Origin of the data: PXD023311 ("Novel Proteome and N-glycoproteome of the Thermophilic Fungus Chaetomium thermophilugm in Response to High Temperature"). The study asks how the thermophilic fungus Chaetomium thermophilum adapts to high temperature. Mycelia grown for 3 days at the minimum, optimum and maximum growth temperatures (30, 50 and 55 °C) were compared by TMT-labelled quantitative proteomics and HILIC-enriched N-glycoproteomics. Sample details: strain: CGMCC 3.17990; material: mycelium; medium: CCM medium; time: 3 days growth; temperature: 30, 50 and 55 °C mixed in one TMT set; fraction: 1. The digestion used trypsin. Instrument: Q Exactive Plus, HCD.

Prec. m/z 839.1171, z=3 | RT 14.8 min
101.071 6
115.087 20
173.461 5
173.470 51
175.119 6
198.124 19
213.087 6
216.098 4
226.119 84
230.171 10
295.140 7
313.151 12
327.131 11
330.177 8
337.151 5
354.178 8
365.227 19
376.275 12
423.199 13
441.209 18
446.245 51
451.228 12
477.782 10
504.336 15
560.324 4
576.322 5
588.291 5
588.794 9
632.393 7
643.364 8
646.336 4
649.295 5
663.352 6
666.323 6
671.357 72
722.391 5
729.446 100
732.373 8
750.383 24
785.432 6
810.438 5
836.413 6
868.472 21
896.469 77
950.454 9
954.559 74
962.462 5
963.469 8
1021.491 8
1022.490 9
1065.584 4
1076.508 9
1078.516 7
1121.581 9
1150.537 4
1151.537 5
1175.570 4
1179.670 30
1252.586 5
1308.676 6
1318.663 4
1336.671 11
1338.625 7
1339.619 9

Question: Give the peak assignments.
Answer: immonium Q at 101.071; int(PQ-CO) at 198.124; int(DP) at 213.087; int(QS) at 216.098; int(PQ) at 226.119; intact tag at 230.171; int(PQS-H2O) at 295.140; int(PQS) at 313.151; int(QPQ) at 354.178; y4++ at 365.227; y1 at 376.275; int(QPQS) at 441.209; b2 at 446.245; int(PQPQ) at 451.228; y6++ at 477.782; y2 at 504.336; y3 at 632.393; a4 at 643.364; int(PQPQSQ) at 666.323; b4 at 671.357; y4 at 729.446; y12++ at 810.438; a6 at 868.472; b6 at 896.469; y6 at 954.559; y7-NH3 at 1065.584; b8 at 1121.581; y8 at 1179.670; a10 at 1308.676; b10-H2O at 1318.663; b10 at 1336.671

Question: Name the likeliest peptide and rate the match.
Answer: (tmt)-TDPQPQPQSQPQPQPQQK(tmt)
Chance of being right: 0.99
Other candidates: n/a